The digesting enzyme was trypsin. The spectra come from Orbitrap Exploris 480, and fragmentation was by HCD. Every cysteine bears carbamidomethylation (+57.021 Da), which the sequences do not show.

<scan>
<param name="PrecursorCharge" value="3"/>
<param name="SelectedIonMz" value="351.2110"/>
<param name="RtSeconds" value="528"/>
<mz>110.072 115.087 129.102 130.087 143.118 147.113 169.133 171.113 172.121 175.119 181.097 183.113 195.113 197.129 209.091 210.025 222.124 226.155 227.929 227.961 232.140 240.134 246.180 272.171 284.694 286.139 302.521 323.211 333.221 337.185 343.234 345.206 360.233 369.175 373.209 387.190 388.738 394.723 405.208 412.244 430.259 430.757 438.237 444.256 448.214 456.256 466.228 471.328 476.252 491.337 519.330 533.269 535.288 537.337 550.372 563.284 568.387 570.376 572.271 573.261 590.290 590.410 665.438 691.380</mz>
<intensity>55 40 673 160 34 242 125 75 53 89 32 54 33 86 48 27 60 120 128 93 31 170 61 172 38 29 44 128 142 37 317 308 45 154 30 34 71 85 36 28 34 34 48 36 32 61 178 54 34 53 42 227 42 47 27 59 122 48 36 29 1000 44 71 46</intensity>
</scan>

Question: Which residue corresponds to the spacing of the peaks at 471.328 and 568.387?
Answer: The separation is 97.059, consistent with proline (P) at residue mass 97.053.

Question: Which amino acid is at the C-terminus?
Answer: That is lysine (K).

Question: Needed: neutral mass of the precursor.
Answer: Using (m/z − 1.00728) × 3, the mass is 1050.611 Da.

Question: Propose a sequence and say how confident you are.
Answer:
1. EKEPPKPVK (99%)

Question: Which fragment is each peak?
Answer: 129.102 [y1-H2O] | 130.087 [y1-NH3] | 147.113 [y1] | 172.121 [y3++] | 240.134 [b2-H2O] | 246.180 [y2] | 284.694 [y5++] | 323.211 [internal PPK] | 333.221 [y6++] | 343.234 [y3] | 345.206 [precursor-H2O+++] | 369.175 [b3-H2O] | 387.190 [b3] | 388.738 [y7-H2O++] | 394.723 [b7-H2O++] | 444.256 [b8-H2O++] | 466.228 [b4-H2O] | 471.328 [y4] | 519.330 [internal PPKPV] | 563.284 [b5-H2O] | 568.387 [y5] | 665.438 [y6] | 691.380 [b6-H2O]

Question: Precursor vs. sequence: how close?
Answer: Calculation gives m/z 351.2097, hence an error of +3.6 ppm.

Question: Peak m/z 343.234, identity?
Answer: m/z 343.234 = y3; the last 3 residues (PVK), charge 1+.

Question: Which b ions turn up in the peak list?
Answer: b3.

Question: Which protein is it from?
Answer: MKIAA0044 protein (Ppp2r5c, Q6ZQK4, Mus musculus), residues 25 to 33.